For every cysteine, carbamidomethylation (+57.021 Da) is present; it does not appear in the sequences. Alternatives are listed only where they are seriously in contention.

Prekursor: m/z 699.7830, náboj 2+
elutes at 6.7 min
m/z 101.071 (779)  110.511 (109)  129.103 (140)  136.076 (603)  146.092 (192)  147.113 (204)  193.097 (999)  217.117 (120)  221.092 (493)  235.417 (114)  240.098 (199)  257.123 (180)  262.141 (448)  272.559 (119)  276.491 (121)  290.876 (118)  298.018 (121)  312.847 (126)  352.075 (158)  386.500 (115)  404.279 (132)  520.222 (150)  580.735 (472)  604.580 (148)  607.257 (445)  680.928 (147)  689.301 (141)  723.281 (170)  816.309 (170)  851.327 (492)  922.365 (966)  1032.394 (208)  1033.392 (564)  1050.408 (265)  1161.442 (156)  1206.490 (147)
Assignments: 101.071 is immonium Q | 129.103 is y1-H2O | 136.076 is immonium Y | 147.113 is y1 | 193.097 is a2 | 221.092 is b2 | 257.123 is internal-QQ | 262.141 is y2 | 520.222 is y4 | 580.735 is y10-H2O++ | 607.257 is y5 | 851.327 is y7 | 922.365 is y8 | 1033.392 is y9-NH3
Best hit: GYQQAEDSEEDK
Estimated probability: 90%
Alternatives: nothing close
PTMs: none; Theoretical neutral mass: 1397.5583 Da; Precursor error: -4.9 ppm; Intensity explained: 68%; Bonds covered: 7 of 11; Measured neutral mass: 1397.551 Da; Stretches of unproven order: G1-Y2, E6-D7

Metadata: The sample originates from Homo sapiens. Sample details: method: Q Exactive, LC-MS/MS. Which fragmentation method? HCD.